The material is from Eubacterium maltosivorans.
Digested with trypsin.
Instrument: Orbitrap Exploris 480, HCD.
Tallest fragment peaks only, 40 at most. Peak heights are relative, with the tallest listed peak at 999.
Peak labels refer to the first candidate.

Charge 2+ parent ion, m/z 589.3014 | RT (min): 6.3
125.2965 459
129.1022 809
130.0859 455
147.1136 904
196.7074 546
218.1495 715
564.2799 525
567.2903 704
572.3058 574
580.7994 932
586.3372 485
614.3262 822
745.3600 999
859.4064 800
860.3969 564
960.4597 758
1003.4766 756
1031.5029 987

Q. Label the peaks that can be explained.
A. 745.3600: b6 | 1031.5029: b9 | 580.7994: prec-NH3^2 | 147.1136: y1 | 614.3262: b5 | 129.1022: y1-H2O | 859.4064: b7 | 960.4597: b8 | 218.1495: y2 | 564.2799: y5 | 130.0859: y1-NH3

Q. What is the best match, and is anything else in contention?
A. {"TRENIMNTAK": "very high, 99%"}